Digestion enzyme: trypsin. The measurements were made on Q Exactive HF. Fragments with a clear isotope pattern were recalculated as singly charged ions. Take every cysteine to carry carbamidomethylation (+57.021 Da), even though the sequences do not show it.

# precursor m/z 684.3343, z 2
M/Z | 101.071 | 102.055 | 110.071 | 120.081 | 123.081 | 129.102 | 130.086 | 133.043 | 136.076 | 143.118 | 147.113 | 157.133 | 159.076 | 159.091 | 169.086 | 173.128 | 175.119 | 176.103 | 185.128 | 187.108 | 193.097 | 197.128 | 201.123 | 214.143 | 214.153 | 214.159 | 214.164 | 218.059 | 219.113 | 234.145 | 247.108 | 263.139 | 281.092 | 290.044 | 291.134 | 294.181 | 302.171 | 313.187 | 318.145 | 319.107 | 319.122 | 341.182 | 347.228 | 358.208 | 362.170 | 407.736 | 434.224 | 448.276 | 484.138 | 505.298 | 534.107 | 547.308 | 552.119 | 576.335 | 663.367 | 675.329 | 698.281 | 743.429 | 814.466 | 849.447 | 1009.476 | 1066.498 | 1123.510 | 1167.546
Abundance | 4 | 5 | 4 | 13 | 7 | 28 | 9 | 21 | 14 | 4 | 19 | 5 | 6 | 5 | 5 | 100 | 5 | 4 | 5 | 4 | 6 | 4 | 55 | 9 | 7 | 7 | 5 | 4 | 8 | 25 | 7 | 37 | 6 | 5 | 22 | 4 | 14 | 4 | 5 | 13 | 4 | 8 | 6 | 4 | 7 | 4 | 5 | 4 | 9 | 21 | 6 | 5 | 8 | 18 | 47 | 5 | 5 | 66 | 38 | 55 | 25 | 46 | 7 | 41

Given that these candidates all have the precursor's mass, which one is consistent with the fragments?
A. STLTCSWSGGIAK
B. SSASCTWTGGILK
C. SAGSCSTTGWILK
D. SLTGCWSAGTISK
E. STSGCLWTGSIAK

D, that is, SLTGCWSAGTISK. Ion types: b and y; matched: 3 for A, 1 for B, 2 for C, 13 for D and 2 for E.

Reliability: 99%
Explained peaks: y1-H2O at 129.102; y1-NH3 at 130.086; immonium C(cam) at 133.043; y1 at 147.113; int(TG) at 159.076; immonium W at 159.091; a2 at 173.128; b2 at 201.123; int(GC) at 218.059; y2 at 234.145; b3 at 302.171; int(TGC) at 319.107; b4-H2O at 341.182; y3 at 347.228; y4 at 448.276; y5 at 505.298; y6 at 576.335; y7 at 663.367; p-H2O++ at 675.329; y8 at 849.447; y9 at 1009.476; y10 at 1066.498; y11 at 1167.546